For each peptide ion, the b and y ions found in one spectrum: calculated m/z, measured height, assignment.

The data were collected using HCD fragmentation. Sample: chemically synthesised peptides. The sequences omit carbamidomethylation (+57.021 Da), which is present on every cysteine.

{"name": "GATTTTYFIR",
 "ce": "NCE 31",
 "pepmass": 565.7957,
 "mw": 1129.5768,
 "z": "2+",
 "mz": [129.07,175.12,230.11,288.20,331.16,350.19,400.72,432.21,435.27,451.24,598.33,699.38,800.43,901.48,1002.53],
 "intensity": [10.00,21.00,23.00,9.00,4.00,1.00,2.00,1.00,21.00,2.00,41.99,74.02,100.00,52.00,15.00],
 "ann": ["b2","y1","b3","y2","b4","y5^2","y6^2","b5","y3","y7^2","y4","y5","y6","y7","y8"]}

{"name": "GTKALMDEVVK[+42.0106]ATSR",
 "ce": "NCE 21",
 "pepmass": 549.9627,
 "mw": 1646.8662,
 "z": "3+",
 "mz": [175.12,262.15,302.67,352.21,359.18,363.20,401.74,423.70,434.24,466.26,471.29,473.24,522.77,523.78,589.30,602.33,604.34,607.83,643.34,693.87,703.41,717.36,802.48,846.40,945.47,1044.54],
 "intensity": [3.00,16.00,35.01,66.99,2.00,29.00,18.01,14.00,79.00,2.00,8.00,25.00,18.01,2.00,2.00,7.00,100.00,29.00,13.00,10.00,83.01,11.00,10.00,56.98,60.01,18.99],
 "ann": ["y1","y2","y5^2","y6^2","b7^2","y3","y7^2","b8^2","y4","y8^2","b5","b9^2","b10^2","y9^2","y10^2","b6","y5","b11^2","b12^2","b13^2","y6","b7","y7","b8","b9","b10"]}

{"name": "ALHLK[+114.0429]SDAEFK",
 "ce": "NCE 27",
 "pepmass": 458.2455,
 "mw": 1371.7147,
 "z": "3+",
 "mz": [147.11,185.13,294.18,322.19,339.21,348.66,382.72,423.22,435.27,440.24,469.73,475.76,494.26,526.27,540.28,594.80,609.29,651.35,677.41,696.32,879.47,938.46,1051.54,1079.55],
 "intensity": [26.00,14.00,83.01,60.01,20.00,4.00,6.00,18.01,28.00,7.00,10.00,3.00,73.00,12.00,3.00,70.02,46.00,25.00,4.00,100.00,3.00,8.00,7.00,3.00],
 "ann": ["y1","b2","y2","b3","b5^2","y6^2","b6^2","y3","b4","b7^2","y7^2","b8^2","y4","y8^2","b9^2","y9^2","y5","y10^2","b5","y6","b7","y7","y8","b9"]}

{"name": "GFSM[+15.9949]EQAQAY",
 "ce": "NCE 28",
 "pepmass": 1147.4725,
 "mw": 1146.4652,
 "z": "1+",
 "mz": [182.08,205.10,292.13,439.16,452.21,568.21,580.27,696.27,709.32,767.30,895.36,943.38,966.40],
 "intensity": [6.00,2.00,10.00,39.99,5.00,43.99,15.00,56.01,7.00,100.00,56.01,4.00,75.98],
 "ann": ["y1","b2","b3","b4","y4","b5","y5","b6","y6","b7","b8","y8","b9"]}

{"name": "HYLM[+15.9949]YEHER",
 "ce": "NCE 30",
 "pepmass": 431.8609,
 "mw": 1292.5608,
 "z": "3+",
 "mz": [175.12,221.11,281.13,285.64,301.13,304.16,367.17,414.21,440.68,441.22,495.71,561.25,570.26,578.76,724.31,733.33,853.35,880.36,993.45],
 "intensity": [45.00,31.01,9.00,3.00,54.00,36.01,9.00,42.99,9.00,100.00,2.00,33.01,50.00,7.00,8.00,48.00,3.00,10.00,1.00],
 "ann": ["y1","y3^2","b4^2","y4^2","b2","y2","y5^2","b3","y6^2","y3","b7^2","b4","y4","y8^2","b5","y5","b6","y6","y7"]}

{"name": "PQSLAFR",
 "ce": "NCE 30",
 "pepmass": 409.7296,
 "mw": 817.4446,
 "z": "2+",
 "mz": [175.12,226.12,313.15,322.19,393.22,506.31,593.34,721.40],
 "intensity": [12.00,25.00,5.00,5.00,12.00,11.00,100.00,62.99],
 "ann": ["y1","b2","b3","y2","y3","y4","y5","y6"]}

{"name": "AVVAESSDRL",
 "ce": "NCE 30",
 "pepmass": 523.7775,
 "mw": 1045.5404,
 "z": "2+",
 "mz": [171.11,270.18,288.20,341.22,353.67,389.19,403.23,438.72,470.26,490.26,577.29,706.34,759.35,777.37,876.44],
 "intensity": [87.99,36.01,7.00,9.00,2.00,2.00,3.00,11.00,2.00,11.00,43.99,58.98,2.00,100.00,60.01],
 "ann": ["b2","b3","y2","b4","y6^2","y7^2","y3","y8^2","b5","y4","y5","y6","b8","y7","y8"]}